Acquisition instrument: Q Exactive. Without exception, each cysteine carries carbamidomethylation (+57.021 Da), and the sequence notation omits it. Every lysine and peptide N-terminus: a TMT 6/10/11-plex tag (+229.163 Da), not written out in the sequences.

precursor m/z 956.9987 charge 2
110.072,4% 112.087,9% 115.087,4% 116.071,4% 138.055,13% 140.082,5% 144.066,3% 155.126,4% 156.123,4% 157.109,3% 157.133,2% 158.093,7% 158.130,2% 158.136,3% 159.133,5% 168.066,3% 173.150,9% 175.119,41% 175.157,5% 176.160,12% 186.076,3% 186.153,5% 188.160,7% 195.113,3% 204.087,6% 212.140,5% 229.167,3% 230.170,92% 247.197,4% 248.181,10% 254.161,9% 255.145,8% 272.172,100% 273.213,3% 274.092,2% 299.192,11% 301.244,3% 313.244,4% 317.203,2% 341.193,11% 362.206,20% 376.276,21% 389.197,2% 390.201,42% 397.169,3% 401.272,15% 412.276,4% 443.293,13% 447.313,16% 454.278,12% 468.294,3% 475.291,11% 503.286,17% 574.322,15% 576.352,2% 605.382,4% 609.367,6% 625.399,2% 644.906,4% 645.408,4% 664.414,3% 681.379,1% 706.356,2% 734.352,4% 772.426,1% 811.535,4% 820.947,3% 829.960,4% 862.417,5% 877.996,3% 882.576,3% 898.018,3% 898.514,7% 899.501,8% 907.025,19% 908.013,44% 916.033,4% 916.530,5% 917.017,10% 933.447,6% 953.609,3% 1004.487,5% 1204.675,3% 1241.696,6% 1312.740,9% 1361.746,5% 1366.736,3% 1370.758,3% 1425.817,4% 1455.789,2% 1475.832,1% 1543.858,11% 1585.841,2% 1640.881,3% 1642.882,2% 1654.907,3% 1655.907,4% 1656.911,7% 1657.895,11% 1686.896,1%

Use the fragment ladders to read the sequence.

The neutral mass calculated from the precursor m/z 956.9987 and charge 2+ is 1911.983 Da.

We read the b series from the N-terminus, starting from a proton (1.007):
b1 390.201: +389.194 = C(+57.02) with the terminal +229.16
b2 503.286: +113.085 = L/I
b3 574.322: +71.036 = A
b4 734.352: +160.030 = C(+57.02)
b5 862.417: +128.065 = Q
b6 933.447: +71.030 = A
b7 1004.487: +71.040 = A
b8 1361.746: +357.259 = K(+229.16)
From the last b ion up to MH+ less water: 533.23 = an unassigned stretch

Result: CLACQAAK[gap 533.23], incomplete where a mass is shown. Leu and Ile weigh the same, so both are written L.

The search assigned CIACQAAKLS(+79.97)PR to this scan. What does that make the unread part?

533.23 = LS(+79.97)PR (calculated 533.236)
Its calculated mass is 1911.983 Da, and the precursor gives 1911.983.

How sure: confident
Peak assignments: 175.119 is y1+ | 272.172 is y2+ | 390.201 is b1+ | 503.286 is b2+ | 574.322 is b3+ | 734.352 is b4+ | 862.417 is b5+ | 933.447 is b6+ | 1004.487 is b7+ | 1361.746 is b8+ | 681.379 is b8++ | 157.109 is y1-H2O+ | 158.093 is y1-NH3+ | 254.161 is y2-H2O+ | 255.145 is y2-NH3+ | 341.193 is y3-H3PO4+ | 454.278 is y4-H3PO4+ | 811.535 is y5-H3PO4+ | 882.576 is y6-H3PO4+ | 953.609 is y7-H3PO4+ | 1241.696 is y9-H3PO4+ | 1312.740 is y10-H3PO4+ | 1425.817 is y11-H3PO4+ | 1543.858 is b10-H3PO4+ | 772.426 is b10-H3PO4++ | 820.947 is b11-H3PO4++ | 362.206 is a1+ | 475.291 is a2+ | 706.356 is a4+ | 908.013 is p-H3PO4++ | 112.087 is imm(R-NH3) | 230.170 is tag ion